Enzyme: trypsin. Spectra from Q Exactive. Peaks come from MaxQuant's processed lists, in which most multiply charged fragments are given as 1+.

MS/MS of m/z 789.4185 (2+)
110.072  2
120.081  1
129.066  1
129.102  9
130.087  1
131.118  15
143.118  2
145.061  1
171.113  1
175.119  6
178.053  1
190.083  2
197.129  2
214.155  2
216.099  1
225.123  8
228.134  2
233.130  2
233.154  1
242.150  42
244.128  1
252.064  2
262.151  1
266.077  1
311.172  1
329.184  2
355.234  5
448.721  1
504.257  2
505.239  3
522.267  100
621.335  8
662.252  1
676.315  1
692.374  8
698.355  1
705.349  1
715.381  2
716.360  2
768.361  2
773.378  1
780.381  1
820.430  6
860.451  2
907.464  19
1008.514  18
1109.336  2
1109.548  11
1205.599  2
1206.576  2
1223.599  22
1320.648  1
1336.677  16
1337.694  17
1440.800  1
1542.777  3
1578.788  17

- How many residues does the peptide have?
  Number of residues: 14.

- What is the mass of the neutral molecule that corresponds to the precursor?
  M = (m/z − 1.00728) × 2 = 1576.822 Da.

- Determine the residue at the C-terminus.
  Arginine (R).

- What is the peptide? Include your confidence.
  LQLNTTSQAVPYSR (confidence 99%)

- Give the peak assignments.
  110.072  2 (?)
120.081  1 (?)
129.066  1 (?)
129.102  9 (?)
130.087  1 (?)
131.118  15 (?)
143.118  2 (internal-AV-CO)
145.061  1 (?)
171.113  1 (internal-AV)
175.119  6 (y1)
178.053  1 (?)
190.083  2 (?)
197.129  2 (internal-VP)
214.155  2 (a2)
216.099  1 (internal-NT)
225.123  8 (b2-NH3)
228.134  2 (internal-LN)
233.130  2 (?)
233.154  1 (?)
242.150  42 (b2)
244.128  1 (?)
252.064  2 (?)
262.151  1 (y2)
266.077  1 (?)
311.172  1 (internal-LNT-H2O)
329.184  2 (internal-LNT)
355.234  5 (b3)
448.721  1 (?)
504.257  2 (y4-H2O)
505.239  3 (y4-NH3)
522.267  100 (y4)
621.335  8 (y5)
662.252  1 (?)
676.315  1 (?)
692.374  8 (y6)
698.355  1 (?)
705.349  1 (?)
715.381  2 (?)
716.360  2 (?)
768.361  2 (?)
773.378  1 (?)
780.381  1 (?)
820.430  6 (y7)
860.451  2 (?)
907.464  19 (y8)
1008.514  18 (y9)
1109.336  2 (?)
1109.548  11 (y10)
1205.599  2 (y11-H2O)
1206.576  2 (y11-NH3)
1223.599  22 (y11)
1320.648  1 (?)
1336.677  16 (y12)
1337.694  17 (?)
1440.800  1 (?)
1542.777  3 (?)
1578.788  17 (?)

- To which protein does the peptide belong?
  HECT-type E3 ubiquitin transferase (NEMVEDRAFT_v1g161803, A7RR93), residues 595 to 608.

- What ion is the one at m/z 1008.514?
  m/z: 1008.514 | Ion: y9 | Description: the last 9 residues (TSQAVPYSR), charge 1+

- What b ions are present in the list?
  b2 and b3.